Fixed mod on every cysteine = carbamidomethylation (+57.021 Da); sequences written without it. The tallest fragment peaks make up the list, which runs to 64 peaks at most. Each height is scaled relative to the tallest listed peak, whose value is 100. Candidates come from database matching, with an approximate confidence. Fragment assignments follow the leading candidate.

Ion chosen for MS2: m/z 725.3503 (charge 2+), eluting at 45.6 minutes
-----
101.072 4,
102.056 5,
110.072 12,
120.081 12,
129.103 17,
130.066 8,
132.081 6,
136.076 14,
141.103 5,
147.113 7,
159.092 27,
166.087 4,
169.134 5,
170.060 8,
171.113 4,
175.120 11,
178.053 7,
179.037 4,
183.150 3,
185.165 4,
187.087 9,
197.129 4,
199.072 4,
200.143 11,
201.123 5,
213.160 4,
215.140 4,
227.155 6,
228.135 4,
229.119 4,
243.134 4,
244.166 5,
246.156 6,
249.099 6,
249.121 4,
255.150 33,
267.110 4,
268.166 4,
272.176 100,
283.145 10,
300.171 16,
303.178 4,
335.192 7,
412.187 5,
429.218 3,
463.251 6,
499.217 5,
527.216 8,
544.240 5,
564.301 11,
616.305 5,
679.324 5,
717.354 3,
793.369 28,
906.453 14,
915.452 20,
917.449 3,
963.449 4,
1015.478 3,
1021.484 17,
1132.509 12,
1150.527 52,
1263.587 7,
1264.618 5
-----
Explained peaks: y1 +R (175.120) | y2 +Q (303.178) | y7 (906.453) | y8 +D (1021.484) | y9 +E (1150.527) | b2 +WI (300.171) | b3 +E (429.218) | b4 +D (544.240) | y9-H2O (1132.509) | a2 (272.176) | int. IE-CO (215.140) | int. IE (243.134) | immonium Q (101.072) | immonium E (102.056) | immonium F (120.081) | immonium W (159.092)
Peptide matches:
1. WIEDNGFERQR, probability 0.99
Monoisotopic mass: 1448.6797 Da | Precursor mass error: +4.4 ppm | Bonds covered: 5 of 10 | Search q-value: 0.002 | Observed mass: 1448.686 Da

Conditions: The proteins underwent trypsin digestion. These are HCD spectra acquired on Q Exactive.